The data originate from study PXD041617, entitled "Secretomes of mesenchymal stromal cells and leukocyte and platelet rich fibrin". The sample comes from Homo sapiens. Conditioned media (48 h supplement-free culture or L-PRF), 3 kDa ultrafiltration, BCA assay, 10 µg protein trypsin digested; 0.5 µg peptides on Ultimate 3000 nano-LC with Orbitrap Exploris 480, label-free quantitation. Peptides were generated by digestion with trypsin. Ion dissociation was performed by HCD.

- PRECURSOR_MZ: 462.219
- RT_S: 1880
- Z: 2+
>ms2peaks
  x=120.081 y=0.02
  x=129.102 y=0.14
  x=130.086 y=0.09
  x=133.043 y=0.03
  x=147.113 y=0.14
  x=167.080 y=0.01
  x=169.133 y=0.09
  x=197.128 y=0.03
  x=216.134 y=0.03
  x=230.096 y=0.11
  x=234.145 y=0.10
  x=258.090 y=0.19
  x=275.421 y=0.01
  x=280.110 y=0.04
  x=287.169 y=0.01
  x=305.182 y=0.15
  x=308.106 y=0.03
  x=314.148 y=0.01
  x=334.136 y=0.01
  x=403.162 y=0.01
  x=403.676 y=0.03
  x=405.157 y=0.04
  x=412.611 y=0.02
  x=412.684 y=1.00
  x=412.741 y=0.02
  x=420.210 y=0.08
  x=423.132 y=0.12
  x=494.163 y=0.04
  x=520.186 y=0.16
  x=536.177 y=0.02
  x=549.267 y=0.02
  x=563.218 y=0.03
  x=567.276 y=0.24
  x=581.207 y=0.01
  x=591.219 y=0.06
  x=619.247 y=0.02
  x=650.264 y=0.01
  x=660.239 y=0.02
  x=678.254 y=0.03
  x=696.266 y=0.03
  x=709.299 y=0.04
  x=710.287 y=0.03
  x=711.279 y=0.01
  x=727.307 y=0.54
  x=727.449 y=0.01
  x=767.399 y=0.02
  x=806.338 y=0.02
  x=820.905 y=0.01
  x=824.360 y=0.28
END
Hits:
* VPC[+57.0215]FDASK (confidence 0.99)
PTMs: carbamidomethylation on C3; Theoretical neutral mass: 922.4219 Da; Matched intensity: 92%; Bond coverage: 7 of 7; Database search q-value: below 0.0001; Protein's organism: Homo sapiens; Observed mass: 922.423 Da; Residues whose order the peaks leave open: none
Fragment ions: 120.081 is immonium F | 129.102 is y1-18 | 130.086 is y1-17 | 133.043 is immonium C(cam) | 147.113 is y1 | 169.133 is a2 | 197.128 is b2 | 216.134 is y2-18 | 230.096 is internal PC[+57.0215]-28 | 234.145 is y2 | 258.090 is internal PC[+57.0215] | 280.110 is internal C[+57.0215]F-28 | 287.169 is y3-18 | 305.182 is y3 | 308.106 is internal C[+57.0215]F | 403.676 is y7-18(2+) | 405.157 is internal PC[+57.0215]F | 412.684 is y7(2+) | 420.210 is y4 | 423.132 is internal C[+57.0215]FD | 520.186 is internal PC[+57.0215]FD | 549.267 is y5-18 | 567.276 is y5 | 591.219 is internal PC[+57.0215]FDA | 678.254 is internal PC[+57.0215]FDAS | 709.299 is y6-18 | 710.287 is y6-17 | 727.307 is y6 | 824.360 is y7